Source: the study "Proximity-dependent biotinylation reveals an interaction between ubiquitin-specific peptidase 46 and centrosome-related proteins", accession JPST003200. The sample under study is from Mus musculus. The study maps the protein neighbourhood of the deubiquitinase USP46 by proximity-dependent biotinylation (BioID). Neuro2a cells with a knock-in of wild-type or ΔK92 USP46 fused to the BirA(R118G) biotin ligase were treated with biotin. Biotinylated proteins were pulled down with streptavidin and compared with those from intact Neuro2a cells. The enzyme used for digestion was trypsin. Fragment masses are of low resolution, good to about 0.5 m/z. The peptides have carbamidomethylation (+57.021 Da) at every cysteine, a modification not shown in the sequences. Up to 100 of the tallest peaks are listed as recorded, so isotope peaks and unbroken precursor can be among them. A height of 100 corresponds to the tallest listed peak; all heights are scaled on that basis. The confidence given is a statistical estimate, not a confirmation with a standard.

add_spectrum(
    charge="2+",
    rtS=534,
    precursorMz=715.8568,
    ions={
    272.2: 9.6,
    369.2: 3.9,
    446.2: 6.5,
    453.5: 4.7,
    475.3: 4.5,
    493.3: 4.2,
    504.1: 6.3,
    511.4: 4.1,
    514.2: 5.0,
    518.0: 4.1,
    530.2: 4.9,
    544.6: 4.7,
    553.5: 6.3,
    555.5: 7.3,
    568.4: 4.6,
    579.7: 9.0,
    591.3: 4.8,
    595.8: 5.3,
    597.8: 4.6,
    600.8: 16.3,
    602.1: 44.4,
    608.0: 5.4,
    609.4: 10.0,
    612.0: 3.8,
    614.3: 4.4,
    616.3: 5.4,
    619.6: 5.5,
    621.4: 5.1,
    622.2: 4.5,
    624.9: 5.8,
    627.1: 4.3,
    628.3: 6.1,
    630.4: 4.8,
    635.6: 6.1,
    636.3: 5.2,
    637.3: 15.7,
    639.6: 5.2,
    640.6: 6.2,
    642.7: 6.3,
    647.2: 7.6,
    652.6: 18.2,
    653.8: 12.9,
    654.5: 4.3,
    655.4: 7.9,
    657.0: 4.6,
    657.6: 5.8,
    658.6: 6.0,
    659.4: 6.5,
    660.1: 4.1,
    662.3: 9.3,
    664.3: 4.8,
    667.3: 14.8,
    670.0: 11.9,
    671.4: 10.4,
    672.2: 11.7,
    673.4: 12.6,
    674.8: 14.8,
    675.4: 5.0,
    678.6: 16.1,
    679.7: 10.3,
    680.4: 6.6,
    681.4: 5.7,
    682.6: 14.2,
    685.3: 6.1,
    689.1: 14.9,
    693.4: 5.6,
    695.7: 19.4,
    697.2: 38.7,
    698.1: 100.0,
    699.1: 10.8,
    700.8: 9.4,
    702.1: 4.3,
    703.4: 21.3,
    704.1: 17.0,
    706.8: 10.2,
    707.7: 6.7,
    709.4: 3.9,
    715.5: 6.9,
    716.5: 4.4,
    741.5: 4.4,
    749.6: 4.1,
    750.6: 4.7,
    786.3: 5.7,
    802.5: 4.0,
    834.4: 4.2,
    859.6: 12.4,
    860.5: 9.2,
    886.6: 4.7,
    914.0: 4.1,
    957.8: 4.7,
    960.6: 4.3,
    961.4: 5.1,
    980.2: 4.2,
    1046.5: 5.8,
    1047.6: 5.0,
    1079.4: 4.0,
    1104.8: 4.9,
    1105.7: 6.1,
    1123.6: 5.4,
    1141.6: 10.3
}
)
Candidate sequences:
#1 GGVLGSTGEGCALPR (highly likely, 90%)
Theoretical neutral mass: 1429.6984 Da | Mass error: +0.5 ppm | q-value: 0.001 | Species: Mus musculus | Observed mass: 1429.699 Da
Peak identities:
272.2  y2
609.4  y12^2
616.3  y5
673.4  y6
678.6  y14-H2O^2
706.8  precursor-H2O^2
802.5  y7
859.6  y8
960.6  y9
1046.5  b12
1141.6  b13-H2O